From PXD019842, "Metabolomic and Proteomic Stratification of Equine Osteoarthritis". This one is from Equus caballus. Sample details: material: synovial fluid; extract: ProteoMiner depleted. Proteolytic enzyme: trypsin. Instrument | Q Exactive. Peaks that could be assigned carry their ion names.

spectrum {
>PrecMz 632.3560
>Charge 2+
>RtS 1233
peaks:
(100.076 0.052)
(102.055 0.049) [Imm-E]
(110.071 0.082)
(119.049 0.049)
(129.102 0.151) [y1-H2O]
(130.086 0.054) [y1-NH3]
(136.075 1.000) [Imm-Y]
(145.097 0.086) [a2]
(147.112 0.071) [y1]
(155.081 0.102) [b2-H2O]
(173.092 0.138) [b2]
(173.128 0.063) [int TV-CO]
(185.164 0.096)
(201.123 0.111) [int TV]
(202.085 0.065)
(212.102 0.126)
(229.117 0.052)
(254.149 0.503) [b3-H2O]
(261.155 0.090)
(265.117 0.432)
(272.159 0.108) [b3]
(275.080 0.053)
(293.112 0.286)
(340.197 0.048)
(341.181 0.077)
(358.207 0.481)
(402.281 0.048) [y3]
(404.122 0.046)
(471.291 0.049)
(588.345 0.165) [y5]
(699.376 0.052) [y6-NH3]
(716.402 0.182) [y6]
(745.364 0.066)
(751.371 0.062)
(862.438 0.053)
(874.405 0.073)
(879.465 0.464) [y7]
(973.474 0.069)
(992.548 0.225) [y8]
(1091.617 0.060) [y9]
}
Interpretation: ATVIYQGERVK
Confidence: 0.99
Formula: C56H94N16O17 | Matched intensity: 60% | Bond coverage: 7 of 10 | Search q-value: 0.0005 | Protein: Beta-2-glycoprotein 1 (APOH, F6Z041) | Location: 271-281
Likely interfering peptide: YEVENC[+57.0215]LPNK, 2+, precursor 633.29. Ions: y2 261.16, b2 293.11, y3 358.21, y4 471.29, y6 745.36, y7 874.41, y8 973.47